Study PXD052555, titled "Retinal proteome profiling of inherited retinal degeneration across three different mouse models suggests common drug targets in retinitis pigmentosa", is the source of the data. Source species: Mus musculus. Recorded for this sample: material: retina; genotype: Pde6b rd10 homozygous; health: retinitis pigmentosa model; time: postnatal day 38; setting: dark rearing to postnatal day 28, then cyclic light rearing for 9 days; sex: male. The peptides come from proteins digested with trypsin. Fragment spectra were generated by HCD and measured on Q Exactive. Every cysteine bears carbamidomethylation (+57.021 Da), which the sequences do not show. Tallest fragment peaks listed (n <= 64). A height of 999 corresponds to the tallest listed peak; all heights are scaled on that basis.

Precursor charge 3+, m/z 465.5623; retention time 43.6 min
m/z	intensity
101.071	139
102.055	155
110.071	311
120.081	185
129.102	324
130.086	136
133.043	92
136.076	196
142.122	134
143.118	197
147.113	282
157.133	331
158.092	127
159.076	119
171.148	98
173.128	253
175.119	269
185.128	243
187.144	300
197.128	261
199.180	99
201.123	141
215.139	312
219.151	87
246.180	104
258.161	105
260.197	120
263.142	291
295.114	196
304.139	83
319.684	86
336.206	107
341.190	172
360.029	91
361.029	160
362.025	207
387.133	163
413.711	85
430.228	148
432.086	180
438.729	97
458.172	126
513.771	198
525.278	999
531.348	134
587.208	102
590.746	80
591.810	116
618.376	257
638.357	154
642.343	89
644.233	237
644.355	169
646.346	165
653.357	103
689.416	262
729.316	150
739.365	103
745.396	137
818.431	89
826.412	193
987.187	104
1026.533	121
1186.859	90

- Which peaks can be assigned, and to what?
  {"y1 +K": 147.113, "y3 +HG": 341.190, "y5 +PS": 525.278, "y5^2": 263.142, "y6 +L": 638.357, "y6^2": 319.684, "b3 +PCE": 387.133, "b4 +A": 458.172, "b5 +E": 587.208, "b6 +G": 644.233, "y1-H2O": 129.102, "y1-NH3": 130.086, "E immonium": 102.055, "H immonium": 110.071, "C(cam) immonium": 133.043}

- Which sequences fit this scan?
  1. PCEAEGILPSHGK (0.99)

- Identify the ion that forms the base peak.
  m/z 525.278 is identified as y5, representing the last 5 residues (PSHGK), charge 1+.

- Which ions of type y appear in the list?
  y1, y3, y5 and y6.